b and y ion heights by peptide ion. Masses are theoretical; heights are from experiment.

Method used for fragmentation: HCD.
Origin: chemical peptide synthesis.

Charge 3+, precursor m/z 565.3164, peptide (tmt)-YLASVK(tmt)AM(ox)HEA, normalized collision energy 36
(596.379 m/z, 1000) [b7(2+)]
(560.860 m/z, 650) [b6(2+)]
(669.896 m/z, 540) [b8(2+)]
(664.387 m/z, 160) [b4]
(356.156 m/z, 130) [y3]
(577.355 m/z, 130) [b3]
(506.318 m/z, 100) [b2]
(393.234 m/z, 80) [b1]
(738.426 m/z, 60) [b9(2+)]
(763.455 m/z, 50) [b5]
(1120.713 m/z, 20) [b6]
(219.098 m/z, 10) [y2]
(503.192 m/z, 10) [y4]
(574.229 m/z, 10) [y5]

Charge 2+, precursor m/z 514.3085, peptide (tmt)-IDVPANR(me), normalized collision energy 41
(458.281 m/z, 1000) [b2]
(189.135 m/z, 610) [y1]
(570.336 m/z, 590) [y5]
(557.350 m/z, 470) [b3]
(471.267 m/z, 250) [y4]
(343.254 m/z, 150) [b1]
(685.363 m/z, 120) [y6]
(725.440 m/z, 80) [b5]
(654.402 m/z, 60) [b4]
(303.178 m/z, 40) [y2]
(839.482 m/z, 30) [b6]
(374.215 m/z, 20) [y3]

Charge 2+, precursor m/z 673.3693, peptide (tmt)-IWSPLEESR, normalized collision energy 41
(262.151 m/z, 1000) [y2]
(343.254 m/z, 880) [b1]
(616.366 m/z, 850) [b3]
(175.119 m/z, 620) [y1]
(1003.484 m/z, 580) [y8]
(529.334 m/z, 430) [b2]
(730.373 m/z, 380) [y6]
(391.194 m/z, 320) [y3]
(817.405 m/z, 290) [y7]
(826.502 m/z, 230) [b5]
(955.545 m/z, 160) [b6]
(520.236 m/z, 80) [y4]
(1084.588 m/z, 60) [b7]
(633.320 m/z, 40) [y5]
(409.206 m/z, 30) [y7(2+)]
(365.690 m/z, 10) [y6(2+)]

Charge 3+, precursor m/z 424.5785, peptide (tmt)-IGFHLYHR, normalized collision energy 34
(547.344 m/z, 1000) [b3]
(475.241 m/z, 610) [y3]
(175.119 m/z, 530) [y1]
(588.325 m/z, 520) [y4]
(400.276 m/z, 320) [b2]
(342.705 m/z, 270) [b4(2+)]
(684.403 m/z, 160) [b4]
(312.178 m/z, 130) [y2]
(363.196 m/z, 90) [y5(2+)]
(343.254 m/z, 80) [b1]
(725.384 m/z, 50) [y5]
(294.666 m/z, 40) [y4(2+)]
(399.247 m/z, 40) [b5(2+)]
(465.241 m/z, 30) [y7(2+)]
(960.550 m/z, 30) [b6]

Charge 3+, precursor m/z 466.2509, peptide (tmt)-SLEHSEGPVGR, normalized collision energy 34
(559.329 m/z, 1000) [b3]
(485.283 m/z, 560) [y5]
(348.698 m/z, 480) [b4(2+)]
(701.358 m/z, 460) [y7]
(614.326 m/z, 290) [y6]
(392.214 m/z, 260) [b5(2+)]
(430.286 m/z, 150) [b2]
(428.262 m/z, 140) [y4]
(175.119 m/z, 80) [y1]
(419.712 m/z, 70) [y8(2+)]
(696.388 m/z, 70) [b4]
(317.202 m/z, 60) [b1]
(232.140 m/z, 50) [y2]
(456.735 m/z, 50) [b6(2+)]
(214.634 m/z, 40) [y4(2+)]
(331.209 m/z, 30) [y3]
(611.817 m/z, 20) [b10(2+)]
(838.417 m/z, 20) [y8]

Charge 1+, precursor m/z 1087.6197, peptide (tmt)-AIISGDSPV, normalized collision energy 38
(414.291 m/z, 1000) [b2]
(301.207 m/z, 950) [b1]
(786.456 m/z, 440) [b6]
(527.375 m/z, 370) [b3]
(614.407 m/z, 150) [b4]
(215.139 m/z, 140) [y2]
(873.488 m/z, 70) [b7]
(671.429 m/z, 60) [b5]
(302.171 m/z, 20) [y3]

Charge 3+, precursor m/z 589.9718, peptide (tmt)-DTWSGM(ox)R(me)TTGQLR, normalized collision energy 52
(175.119 m/z, 1000) [y1]
(345.197 m/z, 760) [b1]
(446.245 m/z, 530) [b2]
(574.331 m/z, 500) [y5]
(473.283 m/z, 390) [y4]
(675.378 m/z, 290) [y6]
(776.378 m/z, 200) [b5]
(632.324 m/z, 190) [b3]
(719.356 m/z, 150) [b4]
(288.203 m/z, 110) [y2]
(423.251 m/z, 60) [y7(2+)]
(416.262 m/z, 40) [y3]

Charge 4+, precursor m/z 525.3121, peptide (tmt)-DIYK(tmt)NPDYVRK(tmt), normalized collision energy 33
(397.758 m/z, 1000) [y4(2+)]
(652.866 m/z, 380) [b7(2+)]
(546.826 m/z, 90) [b5(2+)]
(345.197 m/z, 50) [b1]
(376.276 m/z, 50) [y1]
(489.805 m/z, 50) [b4(2+)]
(585.350 m/z, 40) [y10(3+)]
(458.281 m/z, 20) [b2]
(503.798 m/z, 20) [y6(2+)]
(734.398 m/z, 20) [b8(2+)]
(547.656 m/z, 10) [y9(3+)]
(574.991 m/z, 10) [b10(3+)]

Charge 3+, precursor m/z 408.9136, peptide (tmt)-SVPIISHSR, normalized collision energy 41
(416.271 m/z, 1000) [b2]
(317.202 m/z, 350) [b1]
(175.119 m/z, 340) [y1]
(486.242 m/z, 220) [y4]
(599.326 m/z, 150) [y5]
(262.151 m/z, 110) [y2]
(626.407 m/z, 80) [b4]
(513.323 m/z, 60) [b3]
(200.109 m/z, 50) [y3(2+)]
(399.210 m/z, 50) [y3]
(243.625 m/z, 20) [y4(2+)]
(712.410 m/z, 20) [y6]

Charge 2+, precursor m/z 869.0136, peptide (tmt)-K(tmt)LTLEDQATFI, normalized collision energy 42
(579.860 m/z, 1000) [b6(2+)]
(643.890 m/z, 330) [b7(2+)]
(522.347 m/z, 160) [b5(2+)]
(587.428 m/z, 150) [b1]
(1158.714 m/z, 100) [b6]
(279.170 m/z, 90) [y2]
(679.408 m/z, 70) [b8(2+)]
(801.560 m/z, 60) [b3]
(700.512 m/z, 50) [b2]
(914.644 m/z, 30) [b4]
(1043.687 m/z, 30) [b5]
(132.102 m/z, 20) [y1]
(1286.772 m/z, 20) [b7]

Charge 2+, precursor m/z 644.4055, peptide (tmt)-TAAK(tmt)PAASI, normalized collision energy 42
(415.779 m/z, 1000) [b4(2+)]
(499.824 m/z, 840) [b6(2+)]
(473.292 m/z, 780) [b3]
(331.218 m/z, 610) [b1]
(402.255 m/z, 580) [b2]
(535.342 m/z, 530) [b7(2+)]
(578.858 m/z, 300) [b8(2+)]
(458.261 m/z, 290) [y5]
(815.519 m/z, 180) [y6]
(957.593 m/z, 150) [y8]
(830.550 m/z, 130) [b4]
(219.134 m/z, 110) [y2]
(464.305 m/z, 110) [b5(2+)]
(886.556 m/z, 110) [y7]
(132.102 m/z, 40) [y1]
(290.171 m/z, 40) [y3]